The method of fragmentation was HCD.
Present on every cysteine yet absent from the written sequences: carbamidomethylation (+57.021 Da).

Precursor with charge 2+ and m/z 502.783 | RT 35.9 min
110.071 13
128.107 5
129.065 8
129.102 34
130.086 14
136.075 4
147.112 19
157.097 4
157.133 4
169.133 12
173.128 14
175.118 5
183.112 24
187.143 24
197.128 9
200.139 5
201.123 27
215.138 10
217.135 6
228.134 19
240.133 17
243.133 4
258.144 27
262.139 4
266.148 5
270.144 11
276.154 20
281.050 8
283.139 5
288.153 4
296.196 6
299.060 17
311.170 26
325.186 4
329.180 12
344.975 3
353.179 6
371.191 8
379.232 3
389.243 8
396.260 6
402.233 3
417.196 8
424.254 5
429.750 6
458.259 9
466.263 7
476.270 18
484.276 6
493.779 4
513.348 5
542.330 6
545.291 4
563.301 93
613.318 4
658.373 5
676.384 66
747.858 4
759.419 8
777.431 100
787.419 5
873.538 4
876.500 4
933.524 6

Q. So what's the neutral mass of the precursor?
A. In daltons, 1003.551, from (m/z − 1.00728) × 2.

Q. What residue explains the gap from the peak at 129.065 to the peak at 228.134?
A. A gap of 99.069 fits valine (V), residue mass 99.068.

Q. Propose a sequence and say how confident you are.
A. AGVTISSIEK
Posterior probability: 99%

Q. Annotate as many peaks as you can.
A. 129.065 -> b2, 129.102 -> y1-H2O, 130.086 -> y1-NH3, 147.112 -> y1, 157.097 -> internal GV, 173.128 -> internal VT-CO, 183.112 -> internal VT-H2O, 187.143 -> internal TI-CO, 197.128 -> internal TI-H2O, 200.139 -> a3, 201.123 -> internal VT, 215.138 -> internal TI, 228.134 -> b3, 243.133 -> internal IE, 258.144 -> y2-H2O, 270.144 -> internal ISS-H2O, 276.154 -> y2, 288.153 -> internal ISS, 311.170 -> b4-H2O, 329.180 -> b4, 417.196 -> internal SSIE, 424.254 -> b5-H2O, 429.750 -> y8-H2O^2, 458.259 -> y4-H2O, 476.270 -> y4, 493.779 -> p-H2O^2, 545.291 -> y5-H2O, 563.301 -> y5, 658.373 -> y6-H2O, 676.384 -> y6, 759.419 -> y7-H2O, 777.431 -> y7, 876.500 -> y8, 933.524 -> y9

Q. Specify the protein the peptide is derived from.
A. Pyrroline-5-carboxylate reductase 1, mitochondrial (PYCR1, P32322), residues 97 to 106.